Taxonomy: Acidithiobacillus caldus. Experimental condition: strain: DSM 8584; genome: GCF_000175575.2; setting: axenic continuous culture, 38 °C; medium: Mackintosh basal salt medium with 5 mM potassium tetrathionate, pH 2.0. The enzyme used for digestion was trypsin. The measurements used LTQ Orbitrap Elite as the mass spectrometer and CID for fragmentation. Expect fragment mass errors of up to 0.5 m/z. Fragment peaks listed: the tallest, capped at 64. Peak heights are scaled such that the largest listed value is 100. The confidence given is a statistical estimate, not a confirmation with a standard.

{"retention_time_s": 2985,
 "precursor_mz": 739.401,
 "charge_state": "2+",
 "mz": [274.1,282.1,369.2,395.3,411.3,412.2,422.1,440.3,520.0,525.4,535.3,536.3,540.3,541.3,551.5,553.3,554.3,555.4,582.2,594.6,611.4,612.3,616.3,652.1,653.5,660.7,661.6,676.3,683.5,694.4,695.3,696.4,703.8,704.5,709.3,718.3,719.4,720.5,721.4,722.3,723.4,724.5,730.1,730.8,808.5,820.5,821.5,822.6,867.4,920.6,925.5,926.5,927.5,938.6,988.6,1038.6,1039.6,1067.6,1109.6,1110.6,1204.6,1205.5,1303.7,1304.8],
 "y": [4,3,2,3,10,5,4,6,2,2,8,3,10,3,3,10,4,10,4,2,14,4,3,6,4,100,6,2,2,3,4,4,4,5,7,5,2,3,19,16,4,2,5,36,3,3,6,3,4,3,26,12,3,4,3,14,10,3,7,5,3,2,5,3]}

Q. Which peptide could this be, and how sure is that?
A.
* ASPLALWQAEHVR, confident

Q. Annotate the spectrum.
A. y(2) at 274.1; y(3) at 411.3; y(4) at 540.3; y(5) at 611.4; y(7) at 925.5; y(8) at 1038.6; y(9) at 1109.6; y(9)^2+ at 555.4; y(11)^2+ at 660.7; b(4) at 369.2; b(5) at 440.3; b(6) at 553.3; b(8) at 867.4; b(9) at 938.6; b(10) at 1067.6; b(11) at 1204.6; b(12) at 1303.7; b(6)-H2O at 535.3; b(9)-H2O at 920.6; a(6) at 525.4; b(7)-H2O or y(6)-H2O at 721.4; precursor-H2O^2+ at 730.8; b(6)-H2O 13C at 536.3; y(4) 13C at 541.3; b(6) 13C at 554.3; y(5) 13C at 612.3; y(7) 13C at 926.5; y(8) 13C at 1039.6; y(9) 13C at 1110.6; b(11) 13C at 1205.5; b(12) 13C at 1304.8

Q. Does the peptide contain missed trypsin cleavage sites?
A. Missed cleavages: none.

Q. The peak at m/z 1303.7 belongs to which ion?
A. The signal at m/z 1303.7 corresponds to b(12), namely the first 12 residues (ASPLALWQAEHV), charge 1+.

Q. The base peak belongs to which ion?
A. Assignment for m/z 660.7: y(11)^2+, i.e. the last 11 residues (PLALWQAEHVR), charge 2+.